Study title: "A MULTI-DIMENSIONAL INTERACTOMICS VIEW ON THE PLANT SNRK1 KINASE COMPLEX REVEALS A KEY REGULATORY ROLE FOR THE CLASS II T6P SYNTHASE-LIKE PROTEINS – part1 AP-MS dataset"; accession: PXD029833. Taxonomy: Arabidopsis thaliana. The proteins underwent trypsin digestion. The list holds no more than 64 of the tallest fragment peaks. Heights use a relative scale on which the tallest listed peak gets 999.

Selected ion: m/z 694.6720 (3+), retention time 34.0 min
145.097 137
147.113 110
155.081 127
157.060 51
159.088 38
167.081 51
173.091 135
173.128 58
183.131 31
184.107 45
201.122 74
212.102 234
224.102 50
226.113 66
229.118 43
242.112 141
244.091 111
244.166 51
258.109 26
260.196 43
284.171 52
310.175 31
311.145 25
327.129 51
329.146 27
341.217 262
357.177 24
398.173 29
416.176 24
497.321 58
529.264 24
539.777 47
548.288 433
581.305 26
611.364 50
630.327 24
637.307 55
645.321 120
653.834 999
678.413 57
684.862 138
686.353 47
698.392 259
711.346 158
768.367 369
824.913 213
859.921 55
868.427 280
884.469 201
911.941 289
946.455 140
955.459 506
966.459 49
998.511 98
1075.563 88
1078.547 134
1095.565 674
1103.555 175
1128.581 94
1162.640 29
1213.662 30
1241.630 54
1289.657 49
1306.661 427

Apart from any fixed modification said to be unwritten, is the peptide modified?
Nope.

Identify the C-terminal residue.
K (lysine).

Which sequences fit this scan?
ATSSSLNDPNPNWSNRPPK 0.99

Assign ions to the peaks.
147.11 is y1+ | 244.17 is y2+ | 341.22 is y3+ | 497.32 is y4+ | 611.36 is y5+ | 698.39 is y6+ | 884.47 is y7+ | 998.51 is y8+ | 1095.57 is y9+ | 548.29 is y9++ | 1306.66 is y11+ | 653.83 is y11++ | 711.35 is y12++ | 768.37 is y13++ | 824.91 is y14++ | 868.43 is y15++ | 911.94 is y16++ | 955.46 is y17++ | 637.31 is y17+++ | 173.09 is b2+ | 1078.55 is y9-NH3+ | 539.78 is y9-NH3++ | 645.32 is y11-NH3++ | 859.92 is y15-NH3++ | 946.46 is y17-H2O++ | 155.08 is b2-H2O+ | 242.11 is b3-H2O+ | 329.15 is b4-H2O+ | 416.18 is b5-H2O+ | 529.26 is b6-H2O+ | 145.10 is a2+ | 173.13 is int. SL-CO | 184.11 is int. PN-CO | 201.12 is int. SL | 212.10 is int. PN | 327.13 is int. NDP